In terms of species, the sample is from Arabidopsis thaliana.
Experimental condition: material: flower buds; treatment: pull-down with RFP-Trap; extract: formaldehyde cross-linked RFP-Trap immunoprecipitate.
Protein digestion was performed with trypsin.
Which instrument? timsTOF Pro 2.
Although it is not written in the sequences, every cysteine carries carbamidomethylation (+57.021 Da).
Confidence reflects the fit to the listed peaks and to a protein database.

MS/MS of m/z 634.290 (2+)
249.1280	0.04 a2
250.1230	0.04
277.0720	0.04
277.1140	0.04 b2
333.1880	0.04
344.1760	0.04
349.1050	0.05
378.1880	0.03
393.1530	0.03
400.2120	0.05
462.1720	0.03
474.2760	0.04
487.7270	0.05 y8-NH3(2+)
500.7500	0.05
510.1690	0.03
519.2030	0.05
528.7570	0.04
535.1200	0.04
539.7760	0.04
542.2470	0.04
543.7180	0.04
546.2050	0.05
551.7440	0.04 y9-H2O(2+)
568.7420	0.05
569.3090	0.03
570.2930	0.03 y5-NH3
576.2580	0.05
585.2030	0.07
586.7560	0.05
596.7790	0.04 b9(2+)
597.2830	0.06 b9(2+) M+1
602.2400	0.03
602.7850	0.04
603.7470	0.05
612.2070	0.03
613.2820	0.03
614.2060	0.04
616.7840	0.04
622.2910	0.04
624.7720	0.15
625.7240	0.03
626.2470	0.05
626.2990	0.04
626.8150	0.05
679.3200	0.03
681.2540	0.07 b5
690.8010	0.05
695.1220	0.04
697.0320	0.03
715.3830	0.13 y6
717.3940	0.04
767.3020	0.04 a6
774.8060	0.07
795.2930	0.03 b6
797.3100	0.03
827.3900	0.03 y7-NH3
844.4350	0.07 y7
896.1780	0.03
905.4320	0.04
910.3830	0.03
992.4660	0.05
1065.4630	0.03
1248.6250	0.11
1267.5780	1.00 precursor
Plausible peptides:
#1 FEM[+15.9949]EQNLRQG - 0.85
Modified residues: oxidation on M3
Calculated monoisotopic mass: 1266.5663 Da
Share of listed intensity explained: 43%
Cleavages seen: 6 of 9
Source protein: Keratin, type I cytoskeletal 9 (KRT9, P35527)
Observed mass: 1266.565 Da
Termini: one end was not made by the enzyme
Order not shown by the fragments: F1-E2, L7-Q9